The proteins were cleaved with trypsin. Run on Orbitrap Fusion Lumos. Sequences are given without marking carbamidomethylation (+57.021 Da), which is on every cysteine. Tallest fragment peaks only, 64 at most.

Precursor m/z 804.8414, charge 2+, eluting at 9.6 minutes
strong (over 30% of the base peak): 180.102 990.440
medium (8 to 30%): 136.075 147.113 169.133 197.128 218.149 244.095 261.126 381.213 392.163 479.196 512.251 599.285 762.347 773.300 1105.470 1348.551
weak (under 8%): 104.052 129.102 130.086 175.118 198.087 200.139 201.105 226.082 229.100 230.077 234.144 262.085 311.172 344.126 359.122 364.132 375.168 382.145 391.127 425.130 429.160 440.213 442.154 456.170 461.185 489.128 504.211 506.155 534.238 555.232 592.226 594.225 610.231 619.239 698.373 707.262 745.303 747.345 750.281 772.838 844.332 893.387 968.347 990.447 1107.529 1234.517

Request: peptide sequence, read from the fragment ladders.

The precursor's neutral mass is 1607.668 Da, given m/z 804.8414 and charge 2+.

With water plus a proton (19.018) as the starting point, the y ladder from the C-terminus reads:
y1 147.113: +128.095 = K
y2 218.149: +71.036 = A
y3 381.213: +163.064 = Y
y4 512.251: +131.038 = M
y5 599.285: +87.034 = S
y6 762.347: +163.062 = Y
y7 893.387: +131.040 = M
y8 990.440: +97.053 = P
y9 1105.470: +115.030 = D
y10 1234.517: +129.047 = E
y11 1348.551: +114.034 = N
Taking the last y ion from MH+ leaves 260.12 = perhaps L/I + M(+15.99), or P + Y (order unknown)

b ladder from the N-terminus, baseline proton = 1.007:
b2 261.126: +260.119 = perhaps L/I + M(+15.99), or P + Y (order unknown)
b3 375.168: +114.042 = N
b4 504.211: +129.043 = E
b5 619.239: +115.028 = D

Together the steps give {260.119}NEDPMYSMYAK, with each open stretch written as its mass.

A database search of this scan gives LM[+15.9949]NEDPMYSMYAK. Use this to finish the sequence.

LM[+15.9949] accounts for the 260.119 gap (calc. 260.119).
Calculated mass 1607.667 Da; observed 1607.668 Da.

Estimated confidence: 99%
Assigned peaks: 990.440 = y8+, 599.285 = y5+, 261.126 = b2+, 1105.470 = y9+, 381.213 = y3+, 1348.551 = y11+, 762.347 = y6+, 218.149 = y2+, 197.128 = b2-CH4SO+, 512.251 = y4+, 147.113 = y1+, 136.075 = immonium Y, 392.163 = internal PMY, 479.196 = internal PMYS, 773.300 = internal PMYSMY, 129.102 = y1-H2O+, 262.085 = internal M[+15.9949]N, 893.387 = y7+, 229.100 = internal PM, 375.168 = b3+, 610.231 = internal PMYSM, 359.122 = internal NED, 130.086 = y1-NH3+, 311.172 = b3-CH4SO+, 391.127 = internal M[+15.9949]NE, 382.145 = internal MYS, 506.155 = internal M[+15.9949]NED, 619.239 = b5+, 1234.517 = y10+, 201.105 = internal PM-CO, 104.052 = immonium M, 364.132 = internal MYS-H2O, 504.211 = b4+, 440.213 = b4-CH4SO+, 344.126 = internal DPM, 772.838 = p-CH4SO++, 200.139 = y2-H2O+, 456.170 = internal NEDP